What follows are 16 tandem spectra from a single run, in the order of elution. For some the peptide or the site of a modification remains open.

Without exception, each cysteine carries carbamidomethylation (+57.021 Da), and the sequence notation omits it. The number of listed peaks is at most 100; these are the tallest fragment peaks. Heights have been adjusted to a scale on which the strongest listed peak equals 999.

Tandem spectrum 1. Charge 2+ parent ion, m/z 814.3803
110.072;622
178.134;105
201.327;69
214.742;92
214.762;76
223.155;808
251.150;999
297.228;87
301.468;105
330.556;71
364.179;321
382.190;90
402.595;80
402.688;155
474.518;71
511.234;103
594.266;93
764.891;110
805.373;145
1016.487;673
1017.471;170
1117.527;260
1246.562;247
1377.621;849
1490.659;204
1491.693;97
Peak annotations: {"1016.49": "y9", "1117.53": "y10", "1246.56": "y11", "1377.62": "y12", "251.15": "b2", "382.19": "b3", "511.23": "b4", "364.18": "b3-H2O", "594.27": "b5-H2O", "223.16": "a2", "805.37": "precursor-H2O²⁺", "110.07": "imm. H"}
Potential peptides:
1. HLMETPANEMTPTR [good, 90%]
Matched intensity: 78% | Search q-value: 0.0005

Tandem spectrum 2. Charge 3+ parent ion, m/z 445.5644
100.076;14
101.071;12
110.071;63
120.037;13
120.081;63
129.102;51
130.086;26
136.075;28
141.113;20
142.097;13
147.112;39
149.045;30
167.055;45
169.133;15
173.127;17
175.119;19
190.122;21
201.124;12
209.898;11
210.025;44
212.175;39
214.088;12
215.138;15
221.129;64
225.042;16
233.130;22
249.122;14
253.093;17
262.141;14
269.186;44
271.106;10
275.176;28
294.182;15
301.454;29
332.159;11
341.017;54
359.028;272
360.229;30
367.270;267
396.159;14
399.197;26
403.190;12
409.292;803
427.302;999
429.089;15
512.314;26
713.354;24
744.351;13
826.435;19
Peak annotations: {"147.11": "y1", "262.14": "y2", "399.20": "y3", "713.35": "y6", "826.44": "y7", "249.12": "b2", "396.16": "b3", "129.10": "y1-H2O", "130.09": "y1-NH3", "332.16": "b3-CH4SO", "221.13": "a2", "110.07": "imm. H", "120.08": "imm. F"}
Potential peptides:
1. TFM(ox)LINSLHDK [good, 90%]
Matched intensity: 12% | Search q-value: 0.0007

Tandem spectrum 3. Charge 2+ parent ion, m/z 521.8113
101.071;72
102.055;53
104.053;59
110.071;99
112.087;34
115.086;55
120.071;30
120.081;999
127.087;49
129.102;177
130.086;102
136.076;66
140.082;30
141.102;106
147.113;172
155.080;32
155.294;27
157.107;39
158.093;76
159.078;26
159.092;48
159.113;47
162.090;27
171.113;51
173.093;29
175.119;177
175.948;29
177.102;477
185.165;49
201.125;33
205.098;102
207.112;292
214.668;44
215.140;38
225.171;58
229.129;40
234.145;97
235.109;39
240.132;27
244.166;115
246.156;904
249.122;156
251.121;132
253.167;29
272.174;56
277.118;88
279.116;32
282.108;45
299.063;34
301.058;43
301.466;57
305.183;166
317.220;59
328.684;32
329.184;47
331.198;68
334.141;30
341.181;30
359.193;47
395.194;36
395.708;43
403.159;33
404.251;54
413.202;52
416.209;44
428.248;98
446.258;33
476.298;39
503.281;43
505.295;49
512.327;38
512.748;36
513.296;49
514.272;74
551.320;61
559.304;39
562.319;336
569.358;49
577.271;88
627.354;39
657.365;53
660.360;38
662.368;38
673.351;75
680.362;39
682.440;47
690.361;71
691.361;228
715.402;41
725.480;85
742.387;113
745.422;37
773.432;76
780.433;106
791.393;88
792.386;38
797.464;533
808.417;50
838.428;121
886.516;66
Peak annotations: {"175.12": "y1", "246.16": "y2", "773.43": "y6", "886.52": "y7", "569.36": "b4", "682.44": "b5", "797.46": "b6", "157.11": "y1-H2O", "158.09": "y1-NH3", "229.13": "y2-NH3", "253.17": "b2-NH3", "780.43": "b6-NH3", "513.30": "precursor-NH3²⁺", "112.09": "imm. R-NH3", "159.09": "imm. W"}
Potential peptides:
1. RILWIDAR [firm, 99%]
Matched intensity: 24% | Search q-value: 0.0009
Probable second peptide in the scan: GFFEGSIASK/2 at m/z 521.76, with y1 147.11, b2 205.10, y2 234.15, y3 305.18, y5 505.30, y6 562.32, y7 691.36, y8 838.43

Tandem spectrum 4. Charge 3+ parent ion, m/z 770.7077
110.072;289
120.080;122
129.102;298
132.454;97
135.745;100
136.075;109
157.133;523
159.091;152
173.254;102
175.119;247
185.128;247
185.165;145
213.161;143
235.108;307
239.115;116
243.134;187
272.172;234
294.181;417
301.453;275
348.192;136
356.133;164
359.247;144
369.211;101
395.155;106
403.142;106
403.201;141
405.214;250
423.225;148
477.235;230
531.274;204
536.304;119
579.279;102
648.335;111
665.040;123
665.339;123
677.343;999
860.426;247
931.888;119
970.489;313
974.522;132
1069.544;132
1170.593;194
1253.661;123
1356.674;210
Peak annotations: {"175.12": "y1", "272.17": "y2", "665.34": "y5", "970.49": "y8", "1069.54": "y9", "1170.59": "y10", "1356.67": "y11", "185.13": "b2", "477.24": "y8-NH3²⁺", "403.20": "b8-H2O²⁺", "157.13": "a2", "405.21": "int. VSAF", "110.07": "imm. H", "120.08": "imm. F", "159.09": "imm. W"}
Potential peptides:
1. AIEEGVSHMWTVSAFQQHPR [good, 90%]
Matched intensity: 38% | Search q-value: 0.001

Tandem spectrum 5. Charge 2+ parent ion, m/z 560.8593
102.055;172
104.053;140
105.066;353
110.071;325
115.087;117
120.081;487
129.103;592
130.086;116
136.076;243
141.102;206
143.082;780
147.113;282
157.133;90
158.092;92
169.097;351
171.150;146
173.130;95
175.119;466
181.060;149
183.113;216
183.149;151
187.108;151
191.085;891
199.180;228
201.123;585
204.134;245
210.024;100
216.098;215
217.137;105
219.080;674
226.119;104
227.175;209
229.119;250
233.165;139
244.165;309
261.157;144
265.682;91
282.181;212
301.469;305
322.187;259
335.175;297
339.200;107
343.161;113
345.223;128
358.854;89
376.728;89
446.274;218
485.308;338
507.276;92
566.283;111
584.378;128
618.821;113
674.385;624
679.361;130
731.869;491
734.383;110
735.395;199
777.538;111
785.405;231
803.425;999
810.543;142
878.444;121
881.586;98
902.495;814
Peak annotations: {"147.11": "y1", "485.31": "y4", "584.38": "y5", "810.54": "y7", "881.59": "y8", "143.08": "b2", "129.10": "y1-H2O", "130.09": "y1-NH3", "115.09": "a2"}
Potential peptides:
1. AAPALLVPLQK [good, 90%]
Matched intensity: 16% | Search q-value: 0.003

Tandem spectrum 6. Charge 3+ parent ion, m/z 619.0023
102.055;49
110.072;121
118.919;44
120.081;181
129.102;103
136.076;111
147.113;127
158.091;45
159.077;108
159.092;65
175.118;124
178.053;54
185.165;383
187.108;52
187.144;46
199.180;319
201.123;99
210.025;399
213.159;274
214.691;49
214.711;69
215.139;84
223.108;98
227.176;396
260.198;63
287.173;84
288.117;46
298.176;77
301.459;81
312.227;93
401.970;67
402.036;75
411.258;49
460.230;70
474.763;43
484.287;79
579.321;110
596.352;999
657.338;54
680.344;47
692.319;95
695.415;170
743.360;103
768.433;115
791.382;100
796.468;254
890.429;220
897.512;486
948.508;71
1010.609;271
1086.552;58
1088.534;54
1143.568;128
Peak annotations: {"147.11": "y1", "260.20": "y2", "743.36": "y7", "890.43": "y8", "1086.55": "y10", "1143.57": "y11", "213.16": "b2", "312.23": "b3", "129.10": "y1-H2O", "185.17": "a2", "288.12": "int. SAE", "102.06": "imm. E", "110.07": "imm. H", "120.08": "imm. F"}
Potential peptides:
1. VIVISAEGPVFSSGHDLK [good, 90%]
Matched intensity: 26% | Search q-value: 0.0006
Probable second peptide in the scan: ILITTVPPNLR/2 at m/z 618.89, with y1 175.12, b2 227.18, y5 596.35, y6 695.42, y7 796.47, y8 897.51

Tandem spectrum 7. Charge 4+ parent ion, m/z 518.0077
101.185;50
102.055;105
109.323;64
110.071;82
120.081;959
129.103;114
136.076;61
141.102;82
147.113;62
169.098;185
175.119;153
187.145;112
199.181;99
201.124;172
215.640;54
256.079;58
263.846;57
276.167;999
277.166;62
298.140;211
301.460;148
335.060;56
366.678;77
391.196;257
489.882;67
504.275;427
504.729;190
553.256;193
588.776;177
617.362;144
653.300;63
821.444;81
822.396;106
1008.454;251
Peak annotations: {"175.12": "y1", "276.17": "y2", "391.20": "y3", "504.28": "y4", "617.36": "y5", "366.68": "b7²⁺", "1008.45": "b9", "504.73": "b9²⁺", "553.26": "b10²⁺", "588.78": "b11²⁺", "653.30": "b12²⁺", "141.10": "int. PA-CO", "169.10": "int. PA", "298.14": "int. EPA", "102.06": "imm. E", "110.07": "imm. H", "120.08": "imm. F"}
Potential peptides:
1. GLHEGHTFEPAEFIIDTR [firm, 99%]
Matched intensity: 76% | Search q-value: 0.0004

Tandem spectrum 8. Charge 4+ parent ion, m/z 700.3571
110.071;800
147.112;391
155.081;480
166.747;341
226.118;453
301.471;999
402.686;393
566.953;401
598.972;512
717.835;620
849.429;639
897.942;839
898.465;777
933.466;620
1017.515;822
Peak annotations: {"147.11": "y1", "849.43": "y14²⁺", "897.94": "y15²⁺", "598.97": "y15³⁺", "1017.52": "y18²⁺", "933.47": "b11", "155.08": "int. GP", "110.07": "imm. H"}
Potential peptides:
1. GGQTGPLGPPAAPPSFRPEDELEHLTK [tentative, 60%]

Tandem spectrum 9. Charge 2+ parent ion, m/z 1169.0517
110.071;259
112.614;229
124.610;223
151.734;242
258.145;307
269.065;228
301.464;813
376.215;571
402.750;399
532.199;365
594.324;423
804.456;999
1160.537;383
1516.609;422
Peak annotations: {"376.22": "y3", "594.32": "y5", "804.46": "y7", "258.15": "y2-NH3", "532.20": "b5-NH3", "1516.61": "b14-NH3", "1160.54": "precursor-NH3²⁺", "110.07": "imm. H"}
Potential peptides:
1. QGDTFSCMVGHEALPLAFTQK [tentative, 60%]

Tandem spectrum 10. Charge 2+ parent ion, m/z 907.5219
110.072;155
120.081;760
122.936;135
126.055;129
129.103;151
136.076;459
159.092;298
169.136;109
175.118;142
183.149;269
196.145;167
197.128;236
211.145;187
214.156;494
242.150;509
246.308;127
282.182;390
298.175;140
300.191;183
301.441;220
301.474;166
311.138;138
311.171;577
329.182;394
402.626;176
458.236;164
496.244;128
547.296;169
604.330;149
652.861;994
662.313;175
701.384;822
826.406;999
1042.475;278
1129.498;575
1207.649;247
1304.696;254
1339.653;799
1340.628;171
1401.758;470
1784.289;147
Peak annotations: {"175.12": "y1", "547.30": "y4", "1207.65": "y11", "604.33": "y11²⁺", "1304.70": "y12", "652.86": "y12²⁺", "1401.76": "y13", "701.38": "y13²⁺", "300.19": "b3", "282.18": "b3-H2O", "120.08": "imm. F"}
Potential peptides:
1. LSVLPPPQGPAPIPFQR [good, 90%]
Matched intensity: 35% | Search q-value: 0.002

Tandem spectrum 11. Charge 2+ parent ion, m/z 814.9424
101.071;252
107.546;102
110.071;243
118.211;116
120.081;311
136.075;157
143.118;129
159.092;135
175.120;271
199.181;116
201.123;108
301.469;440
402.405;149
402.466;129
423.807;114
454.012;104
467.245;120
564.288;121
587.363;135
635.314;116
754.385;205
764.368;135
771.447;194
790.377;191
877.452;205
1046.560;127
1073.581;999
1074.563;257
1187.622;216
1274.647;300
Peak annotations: {"175.12": "y1", "564.29": "y5", "764.37": "y7", "877.45": "y8", "1073.58": "y10", "1187.62": "y11", "1274.65": "y12", "199.18": "a2", "101.07": "imm. Q", "120.08": "imm. F"}
Potential peptides:
1. LLQSNPVLEAFGNAR [firm, 99%]
Matched intensity: 47% | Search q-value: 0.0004

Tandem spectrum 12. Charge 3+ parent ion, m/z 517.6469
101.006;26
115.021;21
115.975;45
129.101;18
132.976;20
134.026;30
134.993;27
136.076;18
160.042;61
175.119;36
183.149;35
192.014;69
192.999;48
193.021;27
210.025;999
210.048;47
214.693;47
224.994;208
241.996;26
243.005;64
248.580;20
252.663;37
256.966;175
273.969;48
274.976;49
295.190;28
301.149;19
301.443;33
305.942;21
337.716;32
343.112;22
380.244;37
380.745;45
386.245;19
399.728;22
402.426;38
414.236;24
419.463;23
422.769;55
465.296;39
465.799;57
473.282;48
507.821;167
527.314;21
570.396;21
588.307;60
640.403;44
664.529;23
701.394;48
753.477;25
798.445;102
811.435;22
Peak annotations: {"175.12": "y1", "473.28": "y4", "588.31": "y5", "701.39": "y6", "798.45": "y7", "399.73": "y7²⁺", "301.15": "b3", "414.24": "b4", "527.31": "b5", "640.40": "b6", "753.48": "b7"}
Potential peptides:
1. GKDILILPLDLANR [good, 90%]
Matched intensity: 14% | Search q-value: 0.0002

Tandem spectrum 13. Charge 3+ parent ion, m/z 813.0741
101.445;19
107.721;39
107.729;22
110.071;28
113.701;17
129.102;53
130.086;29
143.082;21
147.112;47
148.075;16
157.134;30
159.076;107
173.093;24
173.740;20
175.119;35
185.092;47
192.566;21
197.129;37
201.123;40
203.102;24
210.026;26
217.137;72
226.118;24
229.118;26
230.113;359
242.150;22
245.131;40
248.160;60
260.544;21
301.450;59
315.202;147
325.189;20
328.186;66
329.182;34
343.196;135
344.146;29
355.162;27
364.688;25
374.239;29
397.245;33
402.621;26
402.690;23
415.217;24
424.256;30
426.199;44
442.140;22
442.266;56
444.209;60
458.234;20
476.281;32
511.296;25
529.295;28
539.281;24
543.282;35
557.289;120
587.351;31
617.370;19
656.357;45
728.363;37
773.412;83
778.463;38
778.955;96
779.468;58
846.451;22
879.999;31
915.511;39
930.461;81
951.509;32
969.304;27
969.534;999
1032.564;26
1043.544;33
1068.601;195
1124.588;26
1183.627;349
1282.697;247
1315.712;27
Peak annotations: {"175.12": "y1", "476.28": "y4", "728.36": "y6", "364.69": "y6²⁺", "930.46": "y8", "1043.54": "y9", "245.13": "b2", "217.14": "a2", "110.07": "imm. H"}
Potential peptides:
1. MLEEIMKYENLITTHDSTIR [good, 90%]
Matched intensity: 8% | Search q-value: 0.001
Probable second peptide in the scan: TGAIVDVPVGEELLGR/2 at m/z 812.95, with b2 159.08, b3 230.11, b4 343.20, b5 442.27, b6 557.29, y5 587.35, b7 656.36, y7 773.41, y9 969.53, y10 1068.60, y11 1183.63, y12 1282.70

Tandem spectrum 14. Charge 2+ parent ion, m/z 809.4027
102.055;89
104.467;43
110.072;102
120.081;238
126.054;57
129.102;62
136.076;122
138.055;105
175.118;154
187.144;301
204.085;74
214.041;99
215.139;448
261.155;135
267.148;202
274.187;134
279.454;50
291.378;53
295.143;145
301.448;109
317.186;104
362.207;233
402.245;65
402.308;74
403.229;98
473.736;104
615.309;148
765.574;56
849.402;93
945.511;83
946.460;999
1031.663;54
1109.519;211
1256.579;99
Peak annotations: {"175.12": "y1", "274.19": "y2", "403.23": "y3", "615.31": "y5", "849.40": "y7", "946.46": "y8", "473.74": "y8²⁺", "1109.52": "y9", "1256.58": "y10", "215.14": "b2", "362.21": "b3", "187.14": "a2", "267.15": "int. FF-CO", "295.14": "int. FF", "102.06": "imm. E", "120.08": "imm. F", "136.08": "imm. Y"}
Potential peptides:
1. TLFFYPAYPDEVR [firm, 99%]
Matched intensity: 74% | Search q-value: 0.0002

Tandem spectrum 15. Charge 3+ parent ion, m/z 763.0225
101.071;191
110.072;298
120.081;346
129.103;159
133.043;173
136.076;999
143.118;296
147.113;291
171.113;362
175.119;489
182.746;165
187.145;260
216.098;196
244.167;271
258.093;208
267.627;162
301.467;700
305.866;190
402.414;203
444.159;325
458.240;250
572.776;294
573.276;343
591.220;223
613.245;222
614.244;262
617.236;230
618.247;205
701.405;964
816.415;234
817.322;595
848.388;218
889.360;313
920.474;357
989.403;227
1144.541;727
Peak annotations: {"147.11": "y1", "244.17": "y2", "701.41": "y6", "816.42": "y7", "1144.54": "y10", "572.78": "y10²⁺", "171.11": "b2", "129.10": "y1-H2O", "458.24": "b5-H2O", "143.12": "a2", "120.08": "imm. F", "133.04": "imm. C(cam)", "573.28": "y10²⁺ iso1"}
Potential peptides:
1. AVASFFSSSCVPCADPVNFPK [good, 90%]
Matched intensity: 39% | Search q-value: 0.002

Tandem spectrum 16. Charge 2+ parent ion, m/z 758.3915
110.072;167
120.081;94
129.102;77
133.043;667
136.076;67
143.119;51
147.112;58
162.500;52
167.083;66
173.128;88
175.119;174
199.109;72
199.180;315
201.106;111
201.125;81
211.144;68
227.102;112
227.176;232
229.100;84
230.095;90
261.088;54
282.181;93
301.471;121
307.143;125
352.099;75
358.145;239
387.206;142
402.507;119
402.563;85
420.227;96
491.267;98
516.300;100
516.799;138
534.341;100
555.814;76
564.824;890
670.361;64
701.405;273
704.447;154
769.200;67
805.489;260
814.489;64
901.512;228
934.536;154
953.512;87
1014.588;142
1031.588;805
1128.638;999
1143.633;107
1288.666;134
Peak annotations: {"147.11": "y1", "307.14": "y2", "420.23": "y3", "491.27": "y4", "701.41": "y6", "814.49": "y7", "901.51": "y8", "1014.59": "y9", "1143.63": "y10", "129.10": "y1-H2O", "133.04": "imm. C(cam)"}
Potential peptides:
1. GSPMEISLPIALCK [good, 90%]
Matched intensity: 22% | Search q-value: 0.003

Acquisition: Sample: Sus scrofa domesticus. Proteins were proteolysed with trypsin. Spectra were recorded on Q Exactive HF using HCD fragmentation.